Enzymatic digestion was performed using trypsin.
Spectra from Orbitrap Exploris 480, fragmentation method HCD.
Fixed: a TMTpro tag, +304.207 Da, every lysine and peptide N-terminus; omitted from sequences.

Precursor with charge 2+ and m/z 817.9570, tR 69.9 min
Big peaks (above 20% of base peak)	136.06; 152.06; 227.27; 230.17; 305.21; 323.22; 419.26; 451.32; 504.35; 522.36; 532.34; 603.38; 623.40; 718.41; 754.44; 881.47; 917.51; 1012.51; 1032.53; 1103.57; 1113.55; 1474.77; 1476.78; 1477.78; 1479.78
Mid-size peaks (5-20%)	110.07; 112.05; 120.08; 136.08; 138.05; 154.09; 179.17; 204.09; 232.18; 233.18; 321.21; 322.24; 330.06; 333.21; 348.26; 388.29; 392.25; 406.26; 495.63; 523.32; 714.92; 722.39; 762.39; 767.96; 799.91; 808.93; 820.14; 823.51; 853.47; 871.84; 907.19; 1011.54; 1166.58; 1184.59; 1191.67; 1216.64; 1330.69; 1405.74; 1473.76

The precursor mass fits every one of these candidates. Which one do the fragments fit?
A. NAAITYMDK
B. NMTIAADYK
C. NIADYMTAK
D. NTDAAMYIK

Which one? C, NIADYMTAK. Matched b and y ions by option: 4 for A, 4 for B, 16 for C and 4 for D.

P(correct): 99%
Assigned peaks:
136.08  Y immonium
305.21  intact tag
419.26  b1
451.32  y1
504.35  a2
522.36  y2
532.34  b2
603.38  b3
623.40  y3
718.41  b4
754.44  y4
853.47  a5
881.47  b5
917.51  y5
1012.51  b6
1032.53  y6
1103.57  y7
1113.55  b7
1166.58  b8-H2O
1184.59  b8
1216.64  y8